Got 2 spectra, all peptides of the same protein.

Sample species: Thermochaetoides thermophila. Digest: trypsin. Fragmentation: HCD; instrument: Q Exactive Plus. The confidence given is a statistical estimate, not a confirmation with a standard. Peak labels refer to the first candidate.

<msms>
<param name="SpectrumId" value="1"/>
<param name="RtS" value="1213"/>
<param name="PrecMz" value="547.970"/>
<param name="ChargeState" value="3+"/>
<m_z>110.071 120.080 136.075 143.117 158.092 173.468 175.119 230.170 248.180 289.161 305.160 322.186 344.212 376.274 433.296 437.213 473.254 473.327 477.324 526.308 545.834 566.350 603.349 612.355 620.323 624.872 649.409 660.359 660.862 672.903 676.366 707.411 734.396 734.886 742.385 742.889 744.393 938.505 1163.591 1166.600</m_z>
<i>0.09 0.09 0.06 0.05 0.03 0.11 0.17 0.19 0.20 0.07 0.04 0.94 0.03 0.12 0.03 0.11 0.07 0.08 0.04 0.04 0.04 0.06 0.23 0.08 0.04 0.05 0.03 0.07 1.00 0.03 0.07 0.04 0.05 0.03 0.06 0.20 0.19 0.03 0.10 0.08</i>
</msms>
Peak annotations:
* 175.119 = y1+ +R
* 322.186 = y2+ +F
* 437.213 = y3+ +D
* 344.212 = b1+ +[+229.1629]-N
* 473.254 = b2+ +E
* 620.323 = b3+ +F
* 545.834 = b5++ +IK[+229.1629]
* 603.349 = b6++ +D
* 660.862 = b7++ +D
* 734.396 = b8++ +F
* 158.092 = y1-NH3+
* 305.160 = y2-NH3+
* 120.080 = Imm-F
* 230.170 = whole tag
Candidate: [+229.1629]-NEFIK[+229.1629]DDFR
Posterior probability: 99%

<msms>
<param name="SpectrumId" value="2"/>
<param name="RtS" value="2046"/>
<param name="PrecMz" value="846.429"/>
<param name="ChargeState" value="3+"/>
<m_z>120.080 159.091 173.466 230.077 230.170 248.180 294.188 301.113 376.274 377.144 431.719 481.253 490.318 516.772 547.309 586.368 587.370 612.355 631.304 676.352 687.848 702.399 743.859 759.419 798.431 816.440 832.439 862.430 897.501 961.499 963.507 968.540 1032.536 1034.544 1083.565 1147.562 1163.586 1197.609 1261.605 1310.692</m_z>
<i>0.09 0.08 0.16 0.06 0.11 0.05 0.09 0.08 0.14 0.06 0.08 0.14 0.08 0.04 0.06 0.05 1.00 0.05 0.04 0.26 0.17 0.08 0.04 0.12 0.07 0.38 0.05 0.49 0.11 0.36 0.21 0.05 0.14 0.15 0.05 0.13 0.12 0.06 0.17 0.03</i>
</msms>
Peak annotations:
* 376.274 = y1+ +K[+229.1629]
* 490.318 = y2+ +N
* 587.370 = y3+ +P
* 294.188 = y3++
* 702.399 = y4+ +D
* 759.419 = y5+ +G
* 816.440 = y6+ +G
* 963.507 = y7+ +F
* 1034.544 = y8+ +A
* 1163.586 = y9+ +E
* 547.309 = b3+ +[+229.1629]-M[+15.9949]GL
* 676.352 = b4+ +E
* 862.430 = b5+ +W
* 961.499 = b6+ +V
* 1032.536 = b7+ +A
* 1147.562 = b8+ +D
* 1261.605 = b9+ +N
* 798.431 = y6-H2O+
* 612.355 = b4-CH4SO+
* 897.501 = b6-CH4SO+
* 968.540 = b7-CH4SO+
* 1083.565 = b8-CH4SO+
* 1197.609 = b9-CH4SO+
* 1310.692 = b10-CH4SO+
* 230.077 = int. DN
* 301.113 = int. ADN
* 377.144 = int. FGGD
* 120.080 = Imm-F
* 159.091 = Imm-W
* 230.170 = whole tag
Candidate: [+229.1629]-M[+15.9949]GLEWVADNIEAFGGDPNK[+229.1629]
Posterior probability: 99%

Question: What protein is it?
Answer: Carboxylic ester hydrolase (CTHT_0020750, G0S3E7, Chaetomium thermophilum).

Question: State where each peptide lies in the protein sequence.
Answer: MGLEWVADNIEAFGGDPNK (214-232), NEFIKDDFR (552-560).

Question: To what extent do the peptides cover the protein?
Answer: 28 of the 576 residues, or 5%.